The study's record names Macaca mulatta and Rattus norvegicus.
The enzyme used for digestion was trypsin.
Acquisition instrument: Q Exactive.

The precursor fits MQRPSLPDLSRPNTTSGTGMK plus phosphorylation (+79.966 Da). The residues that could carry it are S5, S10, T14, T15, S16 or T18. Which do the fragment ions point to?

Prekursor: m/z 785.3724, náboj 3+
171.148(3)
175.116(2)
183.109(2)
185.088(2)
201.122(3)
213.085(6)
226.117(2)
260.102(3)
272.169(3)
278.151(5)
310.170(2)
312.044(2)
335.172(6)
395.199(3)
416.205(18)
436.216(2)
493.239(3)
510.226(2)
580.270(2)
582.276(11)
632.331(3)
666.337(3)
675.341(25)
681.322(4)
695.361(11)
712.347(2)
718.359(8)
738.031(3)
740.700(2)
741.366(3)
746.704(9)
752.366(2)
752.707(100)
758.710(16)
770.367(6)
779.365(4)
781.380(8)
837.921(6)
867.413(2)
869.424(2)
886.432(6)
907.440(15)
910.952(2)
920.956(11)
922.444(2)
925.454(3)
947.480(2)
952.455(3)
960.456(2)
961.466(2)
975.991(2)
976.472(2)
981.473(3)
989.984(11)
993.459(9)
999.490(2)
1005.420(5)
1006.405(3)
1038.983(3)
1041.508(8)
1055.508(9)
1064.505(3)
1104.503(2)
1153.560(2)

Localization to S5 is in line with y13++ at 675.341, y15++ at 781.380 and y16++ at 837.921; localization to S10 is not. When tested against y13++ at 675.341, y15++ at 781.380 and y10 at 993.459, the placement at S5 holds and the placement at T14 does not. S5, not T15, is consistent with y13++ at 675.341, y15++ at 781.380 and y10 at 993.459. S5 is the modified position, so the peptide reads MQRPS(ph)LPDLSRPNTTSGTGMK.

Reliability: 99%
Interpreted peaks: int(LS-H2O) 183.109; int(LS) 201.122; int(PD) 213.085; b2 260.102; y2 278.151; y3 335.172; b3 416.205; y4 436.216; y5 493.239; y6 580.270; b5-H3PO4 582.276; b11-H3PO4++ 632.331; y13-H2O++ 666.337; y13++ 675.341; y7 681.322; b6-H3PO4 695.361; precursor-H3PO4+++ 752.707; precursor-H2O+++ 779.365; y15++ 781.380; y16++ 837.921; b8-H3PO4 907.440; b17-H3PO4++ 910.952; y18-H3PO4++ 920.956; b18-H3PO4++ 961.466; b19-H3PO4++ 989.984; y10 993.459; b8 1005.420; b19++ 1038.983; b20-H3PO4++ 1055.508; b20++ 1104.503